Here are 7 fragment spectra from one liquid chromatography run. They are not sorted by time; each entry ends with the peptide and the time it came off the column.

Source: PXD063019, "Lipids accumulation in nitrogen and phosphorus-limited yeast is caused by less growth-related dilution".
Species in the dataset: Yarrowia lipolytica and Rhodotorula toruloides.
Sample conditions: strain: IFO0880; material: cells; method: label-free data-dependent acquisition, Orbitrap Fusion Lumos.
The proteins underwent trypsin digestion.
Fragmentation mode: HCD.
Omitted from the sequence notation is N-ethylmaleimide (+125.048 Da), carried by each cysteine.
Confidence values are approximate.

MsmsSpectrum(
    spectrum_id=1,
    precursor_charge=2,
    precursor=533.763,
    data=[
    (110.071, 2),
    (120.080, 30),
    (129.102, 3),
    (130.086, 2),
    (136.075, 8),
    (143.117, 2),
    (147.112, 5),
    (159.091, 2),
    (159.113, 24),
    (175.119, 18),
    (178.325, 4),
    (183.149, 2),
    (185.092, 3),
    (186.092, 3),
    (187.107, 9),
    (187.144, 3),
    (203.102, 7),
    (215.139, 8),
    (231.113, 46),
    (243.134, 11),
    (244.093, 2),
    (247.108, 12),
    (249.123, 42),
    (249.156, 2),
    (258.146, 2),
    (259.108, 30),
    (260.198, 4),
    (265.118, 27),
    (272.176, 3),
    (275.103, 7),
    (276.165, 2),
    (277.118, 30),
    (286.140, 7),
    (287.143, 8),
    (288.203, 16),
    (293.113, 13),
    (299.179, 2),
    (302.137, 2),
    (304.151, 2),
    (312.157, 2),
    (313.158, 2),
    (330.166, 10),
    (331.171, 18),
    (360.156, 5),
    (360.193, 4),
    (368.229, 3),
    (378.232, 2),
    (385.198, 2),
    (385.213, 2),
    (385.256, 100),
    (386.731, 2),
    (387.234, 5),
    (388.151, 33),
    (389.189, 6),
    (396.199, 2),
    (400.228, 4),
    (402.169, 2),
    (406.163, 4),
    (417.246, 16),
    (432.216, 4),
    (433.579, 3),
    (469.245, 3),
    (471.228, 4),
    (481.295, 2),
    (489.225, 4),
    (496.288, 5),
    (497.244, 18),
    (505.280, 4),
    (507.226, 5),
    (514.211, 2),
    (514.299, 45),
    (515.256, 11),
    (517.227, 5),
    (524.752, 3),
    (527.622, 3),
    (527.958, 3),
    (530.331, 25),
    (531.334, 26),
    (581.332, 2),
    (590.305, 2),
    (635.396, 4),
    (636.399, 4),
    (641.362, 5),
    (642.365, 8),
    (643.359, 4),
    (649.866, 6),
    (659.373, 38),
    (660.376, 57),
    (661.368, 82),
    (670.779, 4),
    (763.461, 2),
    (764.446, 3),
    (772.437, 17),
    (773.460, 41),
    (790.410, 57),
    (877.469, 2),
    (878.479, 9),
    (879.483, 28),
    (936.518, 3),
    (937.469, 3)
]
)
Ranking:
  EFEFEPIR - 99%
Explained peaks: 120.08 Imm-F; 175.12 y1; 249.12 a2; 259.11 b2-H2O; 277.12 b2; 288.20 y2; 368.23 y3-NH3; 385.26 y3; 388.15 b3-H2O; 406.16 b3; 469.25 y7(2+); 496.29 y4-H2O; 514.30 y4; 643.36 y5-H2O; 661.37 y5; 790.41 y6
Recorded at 61.9 min

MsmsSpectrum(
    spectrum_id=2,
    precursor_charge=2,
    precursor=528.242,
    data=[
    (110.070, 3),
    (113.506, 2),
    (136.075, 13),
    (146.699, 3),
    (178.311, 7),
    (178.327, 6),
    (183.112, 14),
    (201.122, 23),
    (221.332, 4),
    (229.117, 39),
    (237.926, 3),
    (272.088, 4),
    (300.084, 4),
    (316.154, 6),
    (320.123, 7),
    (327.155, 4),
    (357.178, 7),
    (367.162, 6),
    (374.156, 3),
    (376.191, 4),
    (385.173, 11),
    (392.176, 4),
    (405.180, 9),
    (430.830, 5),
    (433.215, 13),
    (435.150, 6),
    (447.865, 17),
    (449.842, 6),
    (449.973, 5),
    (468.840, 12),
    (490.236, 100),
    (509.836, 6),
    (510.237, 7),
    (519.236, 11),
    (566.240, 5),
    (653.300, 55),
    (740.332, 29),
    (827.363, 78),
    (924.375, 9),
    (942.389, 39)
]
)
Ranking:
  LDSSYGGGSGR - 99%
Explained peaks: 136.08 Imm-Y; 201.12 a2; 229.12 b2; 316.15 b3; 327.16 y7(2+); 376.19 y4; 385.17 b4-H2O; 405.18 y9-H2O(2+); 433.22 y5; 490.24 y6; 519.24 prec-H2O(2+); 566.24 b5; 653.30 y7; 740.33 y8; 827.36 y9; 924.38 y10-H2O; 942.39 y10
Recorded at 16.8 min

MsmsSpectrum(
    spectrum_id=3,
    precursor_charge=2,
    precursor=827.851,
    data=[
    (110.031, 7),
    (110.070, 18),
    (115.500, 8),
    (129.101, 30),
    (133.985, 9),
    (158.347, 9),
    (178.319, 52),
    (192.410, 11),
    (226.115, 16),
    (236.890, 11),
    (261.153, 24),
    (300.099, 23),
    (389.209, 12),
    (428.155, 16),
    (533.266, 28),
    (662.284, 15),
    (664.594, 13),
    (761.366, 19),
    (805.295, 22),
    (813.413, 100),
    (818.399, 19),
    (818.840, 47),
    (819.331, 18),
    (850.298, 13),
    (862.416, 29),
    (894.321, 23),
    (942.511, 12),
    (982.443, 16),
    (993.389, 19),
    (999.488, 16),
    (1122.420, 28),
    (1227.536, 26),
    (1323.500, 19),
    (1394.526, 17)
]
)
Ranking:
  CAQCHTVESGGANK - 99%
Explained peaks: 110.07 Imm-H; 129.10 y1-H2O; 261.15 y2; 300.10 b2; 389.21 y4; 428.16 b3; 533.27 y6; 761.37 y8; 818.84 prec-H2O(2+); 819.33 prec-NH3(2+); 862.42 y9; 894.32 b6; 982.44 y10-NH3; 993.39 b7; 999.49 y10; 1122.42 b8; 1227.54 y11; 1323.50 b11; 1394.53 b12
Recorded at 37.4 min

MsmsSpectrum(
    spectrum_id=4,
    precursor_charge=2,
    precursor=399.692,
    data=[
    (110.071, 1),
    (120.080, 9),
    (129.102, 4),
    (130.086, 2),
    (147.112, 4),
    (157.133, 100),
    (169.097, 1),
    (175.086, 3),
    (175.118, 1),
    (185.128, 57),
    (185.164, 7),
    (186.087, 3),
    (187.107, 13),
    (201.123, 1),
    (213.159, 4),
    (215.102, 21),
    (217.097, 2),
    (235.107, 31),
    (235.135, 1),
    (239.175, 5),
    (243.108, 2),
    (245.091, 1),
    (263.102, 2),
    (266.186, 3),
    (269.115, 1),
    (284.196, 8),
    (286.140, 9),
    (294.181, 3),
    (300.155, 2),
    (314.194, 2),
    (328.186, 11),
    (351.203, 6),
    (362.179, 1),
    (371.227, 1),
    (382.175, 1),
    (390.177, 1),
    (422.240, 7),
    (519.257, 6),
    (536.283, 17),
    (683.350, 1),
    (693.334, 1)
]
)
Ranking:
  DFNAGFK - 99%
Explained peaks: 120.08 Imm-F; 129.10 y1-H2O; 130.09 y1-NH3; 147.11 y1; 235.11 a2; 243.11 int NAG; 245.09 b2-H2O; 263.10 b2; 294.18 y2; 351.20 y3; 390.18 int FNAG; 422.24 y4; 519.26 y5-NH3; 536.28 y5; 683.35 y6
Recorded at 38.6 min

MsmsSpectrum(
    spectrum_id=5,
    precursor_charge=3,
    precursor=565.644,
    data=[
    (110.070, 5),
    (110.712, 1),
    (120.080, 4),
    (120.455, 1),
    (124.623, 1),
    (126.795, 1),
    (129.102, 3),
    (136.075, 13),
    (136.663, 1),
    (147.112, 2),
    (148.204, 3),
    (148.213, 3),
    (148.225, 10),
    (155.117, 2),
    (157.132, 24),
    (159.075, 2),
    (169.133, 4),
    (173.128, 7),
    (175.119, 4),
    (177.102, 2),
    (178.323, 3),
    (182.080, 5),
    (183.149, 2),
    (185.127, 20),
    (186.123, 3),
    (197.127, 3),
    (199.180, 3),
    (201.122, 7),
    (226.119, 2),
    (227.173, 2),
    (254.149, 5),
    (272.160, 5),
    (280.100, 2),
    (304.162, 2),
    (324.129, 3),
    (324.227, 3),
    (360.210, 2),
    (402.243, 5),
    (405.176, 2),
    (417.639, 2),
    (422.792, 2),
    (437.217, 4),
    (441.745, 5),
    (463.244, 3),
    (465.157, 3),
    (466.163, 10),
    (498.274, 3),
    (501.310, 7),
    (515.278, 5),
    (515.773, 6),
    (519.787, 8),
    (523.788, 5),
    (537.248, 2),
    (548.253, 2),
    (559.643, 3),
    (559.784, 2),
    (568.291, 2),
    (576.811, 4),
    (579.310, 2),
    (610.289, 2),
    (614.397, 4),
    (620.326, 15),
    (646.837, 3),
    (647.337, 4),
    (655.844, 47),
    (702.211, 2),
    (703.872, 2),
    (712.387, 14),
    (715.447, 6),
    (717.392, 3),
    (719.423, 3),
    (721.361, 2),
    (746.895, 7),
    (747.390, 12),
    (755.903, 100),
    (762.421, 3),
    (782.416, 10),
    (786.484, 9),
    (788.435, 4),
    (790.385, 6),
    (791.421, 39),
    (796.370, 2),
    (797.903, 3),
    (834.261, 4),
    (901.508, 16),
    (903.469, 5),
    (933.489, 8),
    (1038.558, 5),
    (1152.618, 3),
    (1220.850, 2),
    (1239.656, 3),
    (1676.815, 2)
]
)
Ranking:
  LASLASNHDATLVNLR - 99%
Explained peaks: 110.07 Imm-H; 157.13 a2; 159.08 int AS; 173.13 int SL-CO; 175.12 y1; 185.13 b2; 201.12 int SL; 254.15 b3-H2O; 272.16 b3; 324.13 int HDA; 402.24 y3; 501.31 y4; 519.79 y9(2+); 559.64 prec-H2O(3+); 568.29 y10-NH3(2+); 576.81 y10(2+); 614.40 y5; 620.33 y11(2+); 646.84 y12-H2O(2+); 647.34 b13(2+); 655.84 y12(2+); 703.87 y13-NH3(2+); 712.39 y13(2+); 715.45 y6; 746.90 y14-H2O(2+); 747.39 y14-NH3(2+); 755.90 y14(2+); 782.42 y15-H2O(2+); 786.48 y7; 791.42 y15(2+); 901.51 y8; 1038.56 y9; 1152.62 y10; 1239.66 y11
Recorded at 53.9 min

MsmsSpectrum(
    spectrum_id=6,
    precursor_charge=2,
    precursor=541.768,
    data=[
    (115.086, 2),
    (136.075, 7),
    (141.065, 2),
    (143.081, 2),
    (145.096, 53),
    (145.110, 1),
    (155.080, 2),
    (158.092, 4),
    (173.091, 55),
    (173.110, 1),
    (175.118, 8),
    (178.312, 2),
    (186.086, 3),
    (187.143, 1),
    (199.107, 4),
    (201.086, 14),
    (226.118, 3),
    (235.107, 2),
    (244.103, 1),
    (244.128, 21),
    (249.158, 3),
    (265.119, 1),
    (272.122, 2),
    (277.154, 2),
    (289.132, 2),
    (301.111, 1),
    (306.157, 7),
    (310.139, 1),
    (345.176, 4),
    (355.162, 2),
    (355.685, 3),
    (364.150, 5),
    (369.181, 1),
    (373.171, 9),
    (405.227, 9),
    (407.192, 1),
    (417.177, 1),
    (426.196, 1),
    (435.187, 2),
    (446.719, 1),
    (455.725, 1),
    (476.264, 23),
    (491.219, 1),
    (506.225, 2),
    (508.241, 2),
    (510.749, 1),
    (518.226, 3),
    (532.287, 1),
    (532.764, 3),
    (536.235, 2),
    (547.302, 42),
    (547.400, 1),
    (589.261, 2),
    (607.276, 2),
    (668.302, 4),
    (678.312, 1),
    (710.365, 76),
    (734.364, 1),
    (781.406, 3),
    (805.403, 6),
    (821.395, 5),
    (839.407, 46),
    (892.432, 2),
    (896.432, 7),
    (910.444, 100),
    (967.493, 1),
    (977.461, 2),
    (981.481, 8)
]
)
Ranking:
  TAAEYAAVMR - 99%
Explained peaks: 115.09 int AA-CO; 136.08 Imm-Y; 143.08 int AA; 145.10 a2; 155.08 b2-H2O; 158.09 y1-NH3; 173.09 b2; 175.12 y1; 201.09 int AE; 226.12 b3-H2O; 235.11 int YA; 244.13 b3; 272.12 int AAE; 289.13 y2-NH3; 306.16 y2; 345.18 a4; 355.16 b4-H2O; 355.69 y6(2+); 364.15 int AEY; 373.17 b4; 405.23 y3; 435.19 int AAEY; 446.72 y8-H2O(2+); 455.73 y8(2+); 476.26 y4; 508.24 a5; 518.23 b5-H2O; 532.76 prec-H2O(2+); 536.24 b5; 547.30 y5; 589.26 b6-H2O; 607.28 b6; 678.31 b7; 710.37 y6; 821.40 y7-H2O; 839.41 y7; 892.43 y8-H2O; 910.44 y8; 981.48 y9
Recorded at 38.3 min

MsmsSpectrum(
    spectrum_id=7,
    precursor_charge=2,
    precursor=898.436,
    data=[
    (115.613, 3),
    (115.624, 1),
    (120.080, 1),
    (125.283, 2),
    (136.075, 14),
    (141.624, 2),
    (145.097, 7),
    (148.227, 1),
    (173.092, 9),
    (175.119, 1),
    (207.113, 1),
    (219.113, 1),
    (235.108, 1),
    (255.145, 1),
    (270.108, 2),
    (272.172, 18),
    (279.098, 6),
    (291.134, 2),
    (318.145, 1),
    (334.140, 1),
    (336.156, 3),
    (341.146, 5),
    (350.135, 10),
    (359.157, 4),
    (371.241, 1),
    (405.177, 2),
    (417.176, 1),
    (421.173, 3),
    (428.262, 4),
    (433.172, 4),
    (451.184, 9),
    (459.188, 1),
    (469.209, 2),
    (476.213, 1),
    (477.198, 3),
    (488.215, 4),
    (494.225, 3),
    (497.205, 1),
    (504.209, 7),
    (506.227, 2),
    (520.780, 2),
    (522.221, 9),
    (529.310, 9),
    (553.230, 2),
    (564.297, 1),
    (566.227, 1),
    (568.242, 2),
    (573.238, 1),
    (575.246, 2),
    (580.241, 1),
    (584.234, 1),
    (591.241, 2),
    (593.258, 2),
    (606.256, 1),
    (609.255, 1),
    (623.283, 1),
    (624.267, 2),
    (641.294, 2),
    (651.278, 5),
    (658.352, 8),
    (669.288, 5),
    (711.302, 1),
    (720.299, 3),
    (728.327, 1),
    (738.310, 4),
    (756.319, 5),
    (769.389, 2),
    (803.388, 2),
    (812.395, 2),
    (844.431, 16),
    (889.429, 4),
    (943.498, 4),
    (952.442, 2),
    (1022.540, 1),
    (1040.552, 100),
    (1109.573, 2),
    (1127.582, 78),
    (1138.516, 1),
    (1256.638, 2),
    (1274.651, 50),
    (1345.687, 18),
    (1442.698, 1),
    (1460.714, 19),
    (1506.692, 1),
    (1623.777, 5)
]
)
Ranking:
  TAYDAFSPVWETGVPR - 99%
Explained peaks: 120.08 Imm-F; 136.08 Imm-Y; 145.10 a2; 173.09 b2; 175.12 y1; 207.11 int AY-CO; 219.11 int AF; 235.11 int AY; 255.15 y2-NH3; 272.17 y2; 279.10 int YD; 318.15 b3-H2O; 334.14 int DAF; 336.16 b3; 350.14 int AYD; 371.24 y3; 417.18 int WET; 421.17 int AYDA; 428.26 y4; 433.17 b4-H2O; 451.18 b4; 494.23 a5; 497.21 int YDAF; 504.21 b5-H2O; 520.78 y9(2+); 522.22 b5; 529.31 y5; 564.30 y10(2+); 641.29 a6; 651.28 b6-H2O; 658.35 y6; 669.29 b6; 728.33 a7; 738.31 b7-H2O; 756.32 b7; 803.39 y14-H2O(2+); 812.40 y14(2+); 844.43 y7; 889.43 prec-H2O(2+); 943.50 y8; 952.44 b9; 1022.54 y9-H2O; 1040.55 y9; 1109.57 y10-H2O; 1127.58 y10; 1138.52 b10; 1256.64 y11-H2O; 1274.65 y11; 1345.69 y12; 1442.70 y13-H2O; 1460.71 y13; 1506.69 b14-H2O; 1623.78 y14
Recorded at 75.1 min